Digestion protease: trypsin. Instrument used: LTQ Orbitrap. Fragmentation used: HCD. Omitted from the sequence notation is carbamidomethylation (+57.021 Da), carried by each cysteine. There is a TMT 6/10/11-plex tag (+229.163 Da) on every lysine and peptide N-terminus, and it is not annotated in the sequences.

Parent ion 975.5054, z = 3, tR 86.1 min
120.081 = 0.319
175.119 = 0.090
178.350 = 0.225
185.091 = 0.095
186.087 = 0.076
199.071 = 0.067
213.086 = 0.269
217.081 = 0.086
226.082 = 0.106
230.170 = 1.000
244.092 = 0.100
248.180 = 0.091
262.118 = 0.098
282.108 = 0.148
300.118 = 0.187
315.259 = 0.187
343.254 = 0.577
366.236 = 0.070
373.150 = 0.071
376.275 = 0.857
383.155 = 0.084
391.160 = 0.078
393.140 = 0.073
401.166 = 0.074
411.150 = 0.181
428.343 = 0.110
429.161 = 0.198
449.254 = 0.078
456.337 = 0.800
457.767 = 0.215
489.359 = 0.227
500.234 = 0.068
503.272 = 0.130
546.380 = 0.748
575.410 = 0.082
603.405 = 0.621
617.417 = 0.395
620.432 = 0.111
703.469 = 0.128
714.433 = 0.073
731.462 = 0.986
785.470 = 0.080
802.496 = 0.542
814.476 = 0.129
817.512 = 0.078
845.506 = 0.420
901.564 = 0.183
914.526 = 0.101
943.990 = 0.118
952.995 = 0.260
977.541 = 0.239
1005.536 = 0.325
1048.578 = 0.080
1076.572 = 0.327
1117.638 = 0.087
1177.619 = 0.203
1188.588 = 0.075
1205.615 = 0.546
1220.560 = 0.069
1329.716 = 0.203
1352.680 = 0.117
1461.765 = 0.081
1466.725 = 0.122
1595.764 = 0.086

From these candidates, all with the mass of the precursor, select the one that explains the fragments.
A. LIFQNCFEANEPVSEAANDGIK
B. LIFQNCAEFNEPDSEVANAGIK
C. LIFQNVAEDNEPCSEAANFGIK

Result: B, LIFQNCAEFNEPDSEVANAGIK. Matched b and y fragment ions: 13 for A, 20 for B and 8 for C.

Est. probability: 90%
Peak annotations: 120.081 = imm. F | 185.091 = int(PD-CO) | 186.087 = int(AN) | 199.071 = int(SE-H2O) | 213.086 = int(PD) | 217.081 = int(SE) | 226.082 = int(NE-H2O) | 230.170 = intact tag | 244.092 = int(NE) | 262.118 = int(FN) | 282.108 = int(PDS-H2O) | 300.118 = int(PDS) | 315.259 = a1 | 343.254 = b1 | 366.236 = y5++ | 373.150 = int(EFN-H2O) | 376.275 = y1 | 391.160 = int(EFN) | 428.343 = a2 | 429.161 = int(EPDS) | 456.337 = b2 | 489.359 = y2 | 546.380 = y3 | 575.410 = a3 | 603.405 = b3 | 617.417 = y4 | 703.469 = a4 | 714.433 = b4-NH3 | 731.462 = b4 | 785.470 = y6-NH3 | 802.496 = y6 | 817.512 = a5 | 845.506 = b5 | 901.564 = y7 | 977.541 = a6 | 1005.536 = b6 | 1048.578 = a7 | 1076.572 = b7 | 1117.638 = y9 | 1177.619 = a8 | 1188.588 = b8-NH3 | 1205.615 = b8 | 1329.716 = y11 | 1352.680 = b9 | 1466.725 = b10 | 1595.764 = b11